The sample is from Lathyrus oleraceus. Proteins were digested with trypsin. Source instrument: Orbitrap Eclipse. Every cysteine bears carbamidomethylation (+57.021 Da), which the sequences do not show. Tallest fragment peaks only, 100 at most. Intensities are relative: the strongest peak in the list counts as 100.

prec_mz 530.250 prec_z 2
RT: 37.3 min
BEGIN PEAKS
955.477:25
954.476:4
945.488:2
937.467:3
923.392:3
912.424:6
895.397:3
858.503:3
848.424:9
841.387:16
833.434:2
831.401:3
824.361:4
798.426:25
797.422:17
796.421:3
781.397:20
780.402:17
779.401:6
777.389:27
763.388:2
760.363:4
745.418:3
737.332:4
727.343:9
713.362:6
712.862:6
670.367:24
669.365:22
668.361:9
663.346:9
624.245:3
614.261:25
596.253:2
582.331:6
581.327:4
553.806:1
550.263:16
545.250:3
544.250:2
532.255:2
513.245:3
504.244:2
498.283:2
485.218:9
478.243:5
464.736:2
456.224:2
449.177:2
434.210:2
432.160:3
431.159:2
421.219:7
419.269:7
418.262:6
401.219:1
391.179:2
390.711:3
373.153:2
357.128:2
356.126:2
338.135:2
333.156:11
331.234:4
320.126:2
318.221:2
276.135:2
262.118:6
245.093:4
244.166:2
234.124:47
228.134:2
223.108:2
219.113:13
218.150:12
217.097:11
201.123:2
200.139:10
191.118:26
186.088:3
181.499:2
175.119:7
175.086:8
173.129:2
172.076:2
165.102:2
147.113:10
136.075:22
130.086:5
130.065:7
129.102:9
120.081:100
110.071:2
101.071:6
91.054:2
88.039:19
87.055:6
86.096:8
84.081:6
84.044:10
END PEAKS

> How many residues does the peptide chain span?
Residues: 8.

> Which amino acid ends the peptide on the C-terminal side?
Arginine, written R.

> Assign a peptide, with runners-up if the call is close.
#1 FANIEYM[+15.9949]R	confident

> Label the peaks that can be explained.
- 84.044: Imm-E-H2O
- 86.096: Imm-L/I
- 87.055: Imm-N
- 120.081: Imm-F
- 136.075: Imm-Y
- 175.119: y1+
- 191.118: a2+
- 219.113: b2+
- 333.156: b3+
- 421.219: y3-CH4SO+
- 485.218: y3+
- 550.263: y4-CH4SO+
- 596.253: y4-H2O+
- 614.261: y4+
- 663.346: y5-CH4SO+
- 727.343: y5+
- 777.389: y6-CH4SO+
- 824.361: y6-NH3+
- 841.387: y6+
- 848.424: y7-CH4SO+
- 895.397: y7-NH3+
- 912.424: y7+
Probably co-isolated: NFQSYSLAK, charge 2, m/z 529.27; its peaks: y1+ 147.113, y2+ 218.150, b2+ 262.118, y3+ 331.234, y5+ 581.327, y6+ 668.361, y7+ 796.421